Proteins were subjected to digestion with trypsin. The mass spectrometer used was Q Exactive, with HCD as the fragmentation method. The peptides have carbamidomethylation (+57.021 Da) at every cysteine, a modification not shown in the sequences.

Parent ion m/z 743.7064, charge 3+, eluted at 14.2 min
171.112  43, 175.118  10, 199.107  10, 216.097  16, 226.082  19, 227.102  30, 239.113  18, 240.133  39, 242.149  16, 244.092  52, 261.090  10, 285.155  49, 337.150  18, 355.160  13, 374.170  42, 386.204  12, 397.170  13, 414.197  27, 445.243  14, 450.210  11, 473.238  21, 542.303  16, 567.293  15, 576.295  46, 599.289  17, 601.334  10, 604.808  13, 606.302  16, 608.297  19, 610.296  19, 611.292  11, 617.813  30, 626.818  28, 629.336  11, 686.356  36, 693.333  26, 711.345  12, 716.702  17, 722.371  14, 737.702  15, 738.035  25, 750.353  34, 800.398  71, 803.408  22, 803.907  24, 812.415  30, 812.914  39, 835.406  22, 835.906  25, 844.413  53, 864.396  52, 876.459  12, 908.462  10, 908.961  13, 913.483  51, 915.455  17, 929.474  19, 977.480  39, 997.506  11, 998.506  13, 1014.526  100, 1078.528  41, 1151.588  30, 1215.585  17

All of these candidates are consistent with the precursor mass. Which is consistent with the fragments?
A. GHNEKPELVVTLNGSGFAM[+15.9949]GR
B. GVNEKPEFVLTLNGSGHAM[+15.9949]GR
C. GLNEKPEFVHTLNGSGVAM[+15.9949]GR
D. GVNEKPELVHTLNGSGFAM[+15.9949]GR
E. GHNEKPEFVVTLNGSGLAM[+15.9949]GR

GLNEKPEFVHTLNGSGVAM[+15.9949]GR, option C. Matched b and y fragment ions: 2 for A, 3 for B, 21 for C, 3 for D and 2 for E.

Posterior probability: 99%
Interpreted peaks: 175.118 [y1], 450.210 [y4], 606.302 [y6], 693.333 [y7], 750.353 [y8], 864.396 [y9], 977.480 [y10], 1078.528 [y11], 1215.585 [y12], 608.297 [y12^2], 844.413 [y16^2], 908.462 [y17^2], 171.112 [b2], 285.155 [b3], 414.197 [b4], 915.455 [b8], 1014.526 [b9], 1151.588 [b10], 576.295 [b10^2], 626.818 [b11^2], 812.415 [b15^2], 542.303 [y6-CH4SO], 629.336 [y7-CH4SO], 686.356 [y8-CH4SO], 800.398 [y9-CH4SO], 913.483 [y10-CH4SO], 599.289 [y12-H2O^2], 835.406 [y16-H2O^2], 835.906 [y16-NH3^2], 876.459 [y17-CH4SO^2], 397.170 [b4-NH3], 567.293 [b10-H2O^2], 617.813 [b11-H2O^2], 803.408 [b15-H2O^2], 386.204 [a4], 722.371 [precursor-CH4SO^3], 737.702 [precursor-H2O^3], 738.035 [precursor-NH3^3], 199.107 [PE-CO internal], 216.097 [NE-CO internal], 226.082 [NE-H2O internal], 227.102 [PE internal], 239.113 [HT internal], 244.092 [NE internal], 374.170 [PEF internal], 473.238 [PEFV internal], 610.296 [PEFVH internal], 711.345 [PEFVHT internal], 803.907 [b15-H2O^2 M+1], 812.914 [b15^2 M+1], 908.961 [y17^2 M+1]